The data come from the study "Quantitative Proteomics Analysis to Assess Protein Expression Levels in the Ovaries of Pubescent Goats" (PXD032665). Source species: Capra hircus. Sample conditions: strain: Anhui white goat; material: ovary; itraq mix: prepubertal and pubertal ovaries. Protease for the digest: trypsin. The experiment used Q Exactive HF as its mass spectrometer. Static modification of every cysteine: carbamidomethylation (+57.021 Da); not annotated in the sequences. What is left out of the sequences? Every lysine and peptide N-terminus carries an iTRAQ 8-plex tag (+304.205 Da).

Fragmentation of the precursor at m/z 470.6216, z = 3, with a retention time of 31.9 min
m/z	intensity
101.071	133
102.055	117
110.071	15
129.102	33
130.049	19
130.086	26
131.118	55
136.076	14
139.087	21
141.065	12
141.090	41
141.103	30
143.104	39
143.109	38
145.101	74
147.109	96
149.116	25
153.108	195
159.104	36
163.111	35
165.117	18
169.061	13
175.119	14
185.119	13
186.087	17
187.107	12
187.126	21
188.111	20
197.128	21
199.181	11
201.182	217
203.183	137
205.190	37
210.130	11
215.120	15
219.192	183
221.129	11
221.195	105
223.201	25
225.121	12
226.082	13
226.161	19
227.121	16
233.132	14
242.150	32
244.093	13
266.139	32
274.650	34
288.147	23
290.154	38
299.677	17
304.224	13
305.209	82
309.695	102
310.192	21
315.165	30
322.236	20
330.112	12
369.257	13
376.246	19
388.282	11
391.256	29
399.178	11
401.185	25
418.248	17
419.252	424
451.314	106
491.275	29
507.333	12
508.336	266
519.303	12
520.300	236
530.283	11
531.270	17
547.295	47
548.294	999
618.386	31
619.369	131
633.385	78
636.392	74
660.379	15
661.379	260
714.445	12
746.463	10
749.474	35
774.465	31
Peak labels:
| m/z | ion |
|---|---|
| 451.314 | y1 |
| 226.161 | y1^2+ |
| 508.336 | y2 |
| 636.392 | y3 |
| 749.474 | y4 |
| 419.252 | b1 |
| 548.294 | b2 |
| 661.379 | b3 |
| 774.465 | b4 |
| 618.386 | y3-18 |
| 619.369 | y3-17 |
| 530.283 | b2-18 |
| 531.270 | b2-17 |
| 391.256 | a1 |
| 520.300 | a2 |
| 633.385 | a3 |
| 746.463 | a4 |
| 186.087 | internal QG |
| 101.071 | Imm-Q |
| 102.055 | Imm-E |
| 305.209 | intact tag |
Rank 1: NEILQGK
Match confidence: 0.98
Formula: C48[13C]14H108N16[15N]2O18; Monoisotopic mass: 1408.8499 Da; Share of listed intensity explained: 57%; Bonds covered: 6 of 6; Stretches of unproven order: none